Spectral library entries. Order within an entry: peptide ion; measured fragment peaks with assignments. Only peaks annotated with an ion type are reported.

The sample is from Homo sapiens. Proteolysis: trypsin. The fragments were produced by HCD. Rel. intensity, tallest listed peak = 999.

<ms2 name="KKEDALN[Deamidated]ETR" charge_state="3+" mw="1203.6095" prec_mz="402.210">
<productMz>112.087 129.102 157.133 158.092 175.119 185.129 217.083 240.170 242.624 245.077 257.198 259.139 276.167 278.143 316.113 368.230 386.240 387.198 405.208 483.257 484.240 501.268 502.228 520.236 544.312 554.294 555.279 572.304 633.320 704.354</productMz>
<rel>40 191 86 102 243 38 58 23 52 86 35 101 524 30 23 24 29 109 351 36 61 60 51 999 30 58 73 182 126 27</rel>
<label>"Imm-R-NH3" "b2^2+" "int. AL-CO" "y1-NH3" "y1" "int. AL" "int. ED-CO" "b2-NH3" "b4-NH3^2+" "int. ED" "b2" "y2-NH3" "y2" "b5-NH3^2+" "int. EDA" "b3-H2O" "b3" "y3-H2O" "y3" "b4-H2O" "b4-NH3" "b4" "y4-H2O" "y4" "a5" "b5-H2O" "b5-NH3" "b5" "y5" "y6"</label>
</ms2>
Est. probability: 0.99

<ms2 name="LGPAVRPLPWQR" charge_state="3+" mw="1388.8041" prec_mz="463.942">
<productMz>112.087 127.087 141.102 143.118 155.082 169.097 171.113 175.119 211.144 226.118 268.168 286.151 293.660 303.178 327.215 346.212 407.240 412.200 424.269 476.777 489.259 526.311 561.830 569.285 586.311 601.849 610.356 630.357 634.407 638.867 691.424 779.427 796.445 935.528 1034.593</productMz>
<rel>45 103 118 124 83 83 135 293 35 85 28 55 44 49 38 21 217 26 51 23 81 232 950 76 274 45 571 70 83 999 67 29 438 82 47</rel>
<label>"Imm-R-NH3" "int. GP-CO" "int. PA-CO" "a2" "int. GP" "int. PA" "b2" "y1" "int. PL" "int. GPA" "b3" "y2-NH3" "y4^2+" "y2" "int. AVR" "b7^2+" "y10^3+" "int. PWQ" "int. PAVR" "y7^2+" "y3" "y8^2+" "y9^2+" "y4-NH3" "y4" "y10-NH3^2+" "y10^2+" "y11-NH3^2+" "int. PAVRPL" "y11^2+" "b7" "y6-NH3" "y6" "y7-NH3" "y8-NH3"</label>
</ms2>
Est. probability: 0.99

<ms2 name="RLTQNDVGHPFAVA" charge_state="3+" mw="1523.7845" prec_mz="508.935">
<productMz>110.071 120.081 167.093 187.144 189.123 195.088 197.128 215.140 217.133 245.128 270.191 316.165 371.238 499.301 502.750 511.263 559.791 633.321 668.842 728.368 827.439 867.443 884.458 993.520 1004.495 1021.520</productMz>
<rel>999 249 116 983 100 77 78 184 274 348 43 290 85 93 85 807 173 430 121 382 138 74 640 151 58 506</rel>
<label>"Imm-H" "Imm-F" "int. GH-CO" "int. LT-CO" "y2" "int. GH" "int. LT-H2O" "int. LT" "int. PF-CO" "int. PF" "b2" "int. PFA" "b3" "b4" "b9-NH3^2+" "b9^2+" "b10^2+" "b11^2+" "b12^2+" "b6" "b7" "b8-NH3" "b8" "a9" "b9-NH3" "b9"</label>
</ms2>
Est. probability: 0.99

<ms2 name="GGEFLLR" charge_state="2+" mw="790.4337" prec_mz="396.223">
<productMz>112.087 115.050 120.081 158.093 159.076 175.119 187.072 216.100 233.165 244.092 249.123 261.159 271.177 277.118 288.203 401.286 548.354 677.394</productMz>
<rel>51 416 725 70 102 736 160 64 86 76 95 110 128 66 533 572 999 197</rel>
<label>"Imm-R-NH3" "b2" "Imm-F" "y1-NH3" "int. GE-CO" "y1" "int. GE" "a3" "int. FL-CO" "b3" "int. EF-CO" "int. FL" "y2-NH3" "int. EF" "y2" "y3" "y4" "y5"</label>
</ms2>
Est. probability: 0.95